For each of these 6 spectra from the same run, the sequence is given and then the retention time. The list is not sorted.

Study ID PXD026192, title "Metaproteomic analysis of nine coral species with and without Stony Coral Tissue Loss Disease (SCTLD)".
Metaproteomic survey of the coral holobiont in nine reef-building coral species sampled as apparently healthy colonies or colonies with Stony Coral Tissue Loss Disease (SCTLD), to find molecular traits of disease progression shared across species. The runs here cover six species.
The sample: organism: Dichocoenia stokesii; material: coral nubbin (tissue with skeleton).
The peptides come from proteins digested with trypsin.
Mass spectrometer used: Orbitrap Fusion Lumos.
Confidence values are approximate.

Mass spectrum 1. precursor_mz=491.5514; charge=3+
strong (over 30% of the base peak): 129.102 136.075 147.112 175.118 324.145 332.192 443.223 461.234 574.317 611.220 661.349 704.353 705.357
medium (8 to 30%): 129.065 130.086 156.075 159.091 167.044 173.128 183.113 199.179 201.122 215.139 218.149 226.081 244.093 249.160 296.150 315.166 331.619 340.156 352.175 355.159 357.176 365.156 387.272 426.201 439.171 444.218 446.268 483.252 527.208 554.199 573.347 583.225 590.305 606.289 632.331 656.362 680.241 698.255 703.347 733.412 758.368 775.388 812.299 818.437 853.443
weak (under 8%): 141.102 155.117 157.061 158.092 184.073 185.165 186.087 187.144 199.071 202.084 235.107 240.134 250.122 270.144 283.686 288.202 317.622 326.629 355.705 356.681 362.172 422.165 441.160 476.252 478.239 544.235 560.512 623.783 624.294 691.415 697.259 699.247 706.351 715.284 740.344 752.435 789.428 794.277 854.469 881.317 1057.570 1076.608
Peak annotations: y1 = 147.112 | y2 = 218.149 | y3 = 332.192 | y4 = 461.234 | y5 = 574.317 | y6 = 661.349 | y7 = 775.388 | b2 = 324.145 | b3 = 439.171 | b4 = 554.199 | b5 = 611.220 | b6 = 698.255 | b7 = 812.299 | y1-H2O = 129.102 | y1-NH3 = 130.086 | y2-NH3 = 201.122 | y3-NH3 = 315.166 | y4-H2O = 443.223 | y7-NH3 = 758.368 | b6-H2O = 680.241 | b7-H2O = 794.277 | b8-H2O = 881.317 | b8-H2O++ = 441.160 | a2 = 296.150 | a5 = 583.225 | int. LQ[+0.9840]N = 357.176 | imm(W) = 159.091
Potential peptides:
#1 HWDDGSNSLQ[+0.9840]NAK, 95%
RT: 26.4 min

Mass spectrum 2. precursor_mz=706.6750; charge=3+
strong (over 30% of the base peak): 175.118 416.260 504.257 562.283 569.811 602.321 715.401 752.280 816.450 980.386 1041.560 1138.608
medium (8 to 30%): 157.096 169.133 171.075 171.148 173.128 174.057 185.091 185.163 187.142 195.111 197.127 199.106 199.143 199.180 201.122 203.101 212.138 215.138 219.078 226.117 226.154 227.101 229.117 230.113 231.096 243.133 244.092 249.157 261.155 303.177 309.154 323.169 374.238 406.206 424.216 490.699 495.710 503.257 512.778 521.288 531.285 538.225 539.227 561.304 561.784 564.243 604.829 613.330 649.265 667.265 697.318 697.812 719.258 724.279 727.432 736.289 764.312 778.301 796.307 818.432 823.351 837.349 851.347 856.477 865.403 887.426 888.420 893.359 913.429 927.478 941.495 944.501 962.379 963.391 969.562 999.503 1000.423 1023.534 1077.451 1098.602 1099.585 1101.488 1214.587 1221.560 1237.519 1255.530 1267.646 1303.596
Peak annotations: y1 = 175.118 | y3 = 416.260 | y4 = 531.285 | y5 = 602.321 | y6 = 715.401 | y7 = 816.450 | y8 = 944.501 | y9 = 1041.560 | y9++ = 521.288 | y10 = 1138.608 | y10++ = 569.811 | y11 = 1267.646 | b2 = 185.091 | b7 = 752.280 | b8 = 851.347 | b9 = 980.386 | b9++ = 490.699 | b10 = 1077.451 | b10++ = 539.227 | y8-NH3 = 927.478 | y9-NH3++ = 512.778 | b9-H2O = 962.379 | a2 = 157.096 | a7 = 724.279 | a8 = 823.351 | int. TI-CO = 187.142 | int. PP = 195.111 | int. TI-H2O = 197.127 | int. PE-CO = 199.106 | int. VE-CO = 201.122 | int. TI = 215.138 | int. PQ = 226.117 | int. PE = 227.101 | int. VE = 229.117 | int. QT = 230.113 | int. DQ = 244.092 | int. PPQ = 323.169 | int. PPQT = 424.216
Potential peptides:
#1 SPEAN[+0.9840]DHVEPPQTIADQIR, 90%
RT: 39.0 min

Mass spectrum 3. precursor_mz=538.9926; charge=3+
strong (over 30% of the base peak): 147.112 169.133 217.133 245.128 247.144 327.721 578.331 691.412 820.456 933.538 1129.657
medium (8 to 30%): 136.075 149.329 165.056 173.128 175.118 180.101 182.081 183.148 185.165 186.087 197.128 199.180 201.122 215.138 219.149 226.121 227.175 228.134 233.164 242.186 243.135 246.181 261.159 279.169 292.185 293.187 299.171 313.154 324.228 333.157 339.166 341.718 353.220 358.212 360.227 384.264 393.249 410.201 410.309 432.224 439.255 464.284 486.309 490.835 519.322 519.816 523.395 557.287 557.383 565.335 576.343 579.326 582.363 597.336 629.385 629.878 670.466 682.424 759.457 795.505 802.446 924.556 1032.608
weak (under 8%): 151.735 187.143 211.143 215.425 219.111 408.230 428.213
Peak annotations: y1 = 147.112 | y2 = 246.181 | y3 = 393.249 | y3++ = 197.128 | y4 = 464.284 | y5 = 578.331 | y6 = 691.412 | y7 = 820.456 | y8 = 933.538 | y9 = 1032.608 | y10 = 1129.657 | y10++ = 565.335 | y11++ = 629.385 | y13++ = 759.457 | b2 = 245.128 | b3 = 358.212 | b4 = 486.309 | b5++ = 292.185 | b6 = 682.424 | b6++ = 341.718 | b7 = 795.505 | b8 = 924.556 | b9++ = 519.322 | b10++ = 576.343 | y7-H2O = 802.446 | a2 = 217.133 | int. NA = 186.087 | int. LE-CO = 215.138 | int. AF = 219.111 | int. FV-CO = 219.149 | int. LN = 228.134 | int. FL-CO = 233.164 | int. LK = 242.186 | int. LE = 243.135 | int. FV = 247.144 | int. FL = 261.159 | int. LNA = 299.171 | int. NAF = 333.157 | int. ELNA = 428.213 | int. NAFV = 432.224 | int. PVLE = 439.255
Potential peptides:
#1 PFLKPVLELNAFVK, 99%
RT: 66.7 min

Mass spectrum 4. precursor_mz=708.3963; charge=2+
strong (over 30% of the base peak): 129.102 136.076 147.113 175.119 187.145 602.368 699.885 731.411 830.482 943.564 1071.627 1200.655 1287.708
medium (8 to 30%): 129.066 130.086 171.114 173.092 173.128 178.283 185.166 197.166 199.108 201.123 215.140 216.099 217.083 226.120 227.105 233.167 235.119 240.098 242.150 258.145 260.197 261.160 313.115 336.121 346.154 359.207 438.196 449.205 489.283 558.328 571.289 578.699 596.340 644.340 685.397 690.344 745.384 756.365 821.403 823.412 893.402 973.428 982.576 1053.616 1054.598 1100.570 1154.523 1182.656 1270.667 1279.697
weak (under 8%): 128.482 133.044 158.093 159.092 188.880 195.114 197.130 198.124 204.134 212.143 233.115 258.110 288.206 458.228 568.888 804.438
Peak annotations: y1 = 175.119 | y2 = 288.206 | y4 = 489.283 | y5 = 602.368 | y6 = 731.411 | y7 = 830.482 | y8 = 943.564 | y9 = 1071.627 | y10 = 1200.655 | y11 = 1287.708 | b6 = 685.397 | y1-NH3 = 158.093 | y9-H2O = 1053.616 | y9-NH3 = 1054.598 | y10-H2O = 1182.656 | y11-NH3 = 1270.667 | b2-H2O = 198.124 | b2-NH3 = 199.108 | parent-NH3++ = 699.885 | int. SL = 201.123 | int. SE = 217.083 | int. EQ-H2O = 240.098 | int. EQ = 258.110 | int. SEQL = 458.228
Potential peptides:
#1 KSEQLVEINSLR, 99%
RT: 34.0 min

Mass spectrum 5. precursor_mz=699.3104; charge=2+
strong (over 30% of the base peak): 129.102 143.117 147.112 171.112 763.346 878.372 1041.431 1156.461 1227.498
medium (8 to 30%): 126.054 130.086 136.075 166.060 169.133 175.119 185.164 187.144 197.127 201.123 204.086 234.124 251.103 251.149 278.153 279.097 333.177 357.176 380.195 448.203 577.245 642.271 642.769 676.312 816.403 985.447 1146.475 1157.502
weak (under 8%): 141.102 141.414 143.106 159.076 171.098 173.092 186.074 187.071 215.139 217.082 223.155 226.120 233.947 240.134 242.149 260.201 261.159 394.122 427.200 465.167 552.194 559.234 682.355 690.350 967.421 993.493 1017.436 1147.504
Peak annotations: y1 = 147.112 | y3 = 333.177 | y4 = 448.203 | y5 = 577.245 | y6 = 676.312 | y7 = 763.346 | y8 = 878.372 | y9 = 1041.431 | y10 = 1156.461 | y11 = 1227.498 | b2 = 171.112 | b3 = 242.149 | b4 = 357.176 | y1-H2O = 129.102 | y1-NH3 = 130.086 | y5-H2O = 559.234 | a2 = 143.117 | int. AD-CO = 159.076 | int. AD = 187.071 | int. DY-CO = 251.103 | int. DY = 279.097 | int. DYN[+0.9840] = 394.122 | imm(Y) = 136.075
Potential peptides:
#1 AVADYN[+0.9840]SVEDGEK, 99%
RT: 29.7 min

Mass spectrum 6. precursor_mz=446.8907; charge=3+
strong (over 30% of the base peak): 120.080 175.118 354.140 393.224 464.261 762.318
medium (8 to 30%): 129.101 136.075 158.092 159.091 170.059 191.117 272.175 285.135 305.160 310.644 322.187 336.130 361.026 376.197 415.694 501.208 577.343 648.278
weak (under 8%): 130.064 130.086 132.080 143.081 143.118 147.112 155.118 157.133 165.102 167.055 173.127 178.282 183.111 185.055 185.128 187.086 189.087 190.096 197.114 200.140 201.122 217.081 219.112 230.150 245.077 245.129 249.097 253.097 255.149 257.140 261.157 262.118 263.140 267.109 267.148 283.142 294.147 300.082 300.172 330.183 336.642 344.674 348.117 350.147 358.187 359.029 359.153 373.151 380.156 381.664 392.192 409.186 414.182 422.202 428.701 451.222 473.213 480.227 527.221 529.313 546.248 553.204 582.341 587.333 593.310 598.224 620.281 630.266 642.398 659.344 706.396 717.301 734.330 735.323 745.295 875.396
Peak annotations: y1 = 175.118 | y2 = 322.187 | y3 = 393.224 | y3++ = 197.114 | y4 = 464.261 | y5 = 577.343 | b2 = 217.081 | b3 = 354.140 | b4 = 501.208 | b5 = 648.278 | b6 = 762.318 | b6++ = 381.664 | b7 = 875.396 | y1-NH3 = 158.092 | y2-NH3 = 305.160 | y3-NH3 = 376.197 | b3-H2O = 336.130 | b5-H2O = 630.266 | b6-NH3 = 745.295 | b6-NH3++ = 373.151 | a2 = 189.087 | a4 = 473.213 | a5 = 620.281 | int. AA = 143.081 | int. LA-CO = 157.133 | int. LA = 185.128 | int. AF-CO = 191.117 | int. AF = 219.112 | int. EH-H2O = 249.097 | int. HF-CO = 257.140 | int. FN = 262.118 | int. EH = 267.109 | int. HF = 285.135 | int. FFN = 409.186 | int. HFFN = 546.248 | imm(F) = 120.080
Potential peptides:
#1 SEHFFNLAAFR, 99%
RT: 48.0 min